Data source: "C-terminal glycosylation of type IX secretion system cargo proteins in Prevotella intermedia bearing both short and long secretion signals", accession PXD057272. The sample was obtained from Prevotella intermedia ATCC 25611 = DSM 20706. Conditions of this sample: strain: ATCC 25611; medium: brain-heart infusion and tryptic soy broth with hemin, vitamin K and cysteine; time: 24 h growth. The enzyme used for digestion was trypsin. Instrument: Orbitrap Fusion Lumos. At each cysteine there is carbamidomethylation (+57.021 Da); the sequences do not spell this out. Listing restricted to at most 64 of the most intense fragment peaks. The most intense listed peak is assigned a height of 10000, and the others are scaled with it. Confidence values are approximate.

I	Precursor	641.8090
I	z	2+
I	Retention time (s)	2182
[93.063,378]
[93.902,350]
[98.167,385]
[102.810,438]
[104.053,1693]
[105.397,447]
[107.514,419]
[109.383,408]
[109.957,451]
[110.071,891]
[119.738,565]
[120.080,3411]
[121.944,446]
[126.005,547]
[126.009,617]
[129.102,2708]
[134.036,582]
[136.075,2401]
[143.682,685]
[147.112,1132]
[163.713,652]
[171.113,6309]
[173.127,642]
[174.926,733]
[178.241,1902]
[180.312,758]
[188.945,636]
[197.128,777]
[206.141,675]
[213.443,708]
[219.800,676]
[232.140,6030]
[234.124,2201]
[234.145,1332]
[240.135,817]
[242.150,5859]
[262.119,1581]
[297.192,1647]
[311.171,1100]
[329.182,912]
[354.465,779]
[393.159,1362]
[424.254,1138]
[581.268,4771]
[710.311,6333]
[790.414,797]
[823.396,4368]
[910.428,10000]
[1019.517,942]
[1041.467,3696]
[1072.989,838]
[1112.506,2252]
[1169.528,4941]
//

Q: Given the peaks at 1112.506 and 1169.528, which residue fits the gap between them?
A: For a gap of 57.022, the match is glycine (G), with residue mass 57.021.

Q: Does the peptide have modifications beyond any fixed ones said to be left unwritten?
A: No modifications to list.

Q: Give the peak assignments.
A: M immonium at 104.053, Y immonium at 136.075, b_2 at 171.113, y_2 at 232.140, b_3 at 242.150, y_5 at 581.268, y_6 at 710.311, y_7 at 823.396, y_8 at 910.428, y_9 at 1041.467, y_10 at 1112.506, y_11 at 1169.528

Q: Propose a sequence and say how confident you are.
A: IGAMSLEAYDGR
Match probability: 0.99

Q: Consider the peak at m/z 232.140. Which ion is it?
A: Peak m/z 232.140 -> y_2: the last 2 residues (GR), charge 1+.